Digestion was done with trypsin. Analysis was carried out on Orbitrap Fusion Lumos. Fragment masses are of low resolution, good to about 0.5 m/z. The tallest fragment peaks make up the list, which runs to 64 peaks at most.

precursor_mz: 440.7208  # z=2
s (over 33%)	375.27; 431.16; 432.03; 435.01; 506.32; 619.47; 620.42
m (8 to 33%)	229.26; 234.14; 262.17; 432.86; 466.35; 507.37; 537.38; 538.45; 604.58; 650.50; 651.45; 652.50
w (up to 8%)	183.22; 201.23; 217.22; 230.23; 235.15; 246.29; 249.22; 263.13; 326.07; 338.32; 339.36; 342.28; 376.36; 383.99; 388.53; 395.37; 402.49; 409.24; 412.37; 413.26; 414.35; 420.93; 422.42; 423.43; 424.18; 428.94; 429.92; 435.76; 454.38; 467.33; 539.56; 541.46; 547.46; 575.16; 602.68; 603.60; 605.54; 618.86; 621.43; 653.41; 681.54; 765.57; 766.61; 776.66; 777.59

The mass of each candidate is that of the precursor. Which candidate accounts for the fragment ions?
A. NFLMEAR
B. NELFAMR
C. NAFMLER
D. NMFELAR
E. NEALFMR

A, sequence NFLMEAR. Compare the matched b and y ions: 7 for A, 4 for B, 2 for C, 3 for D and 3 for E.

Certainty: 90%
Identified fragments:
- y2-NH3, 229.26
- a2, 234.14
- y2, 246.29
- b2, 262.17
- y3 or b3, 375.27
- p-H2O++, 432.03
- y4, 506.32
- y4 isotope, 507.37
- y5, 619.47
- y5 isotope, 620.42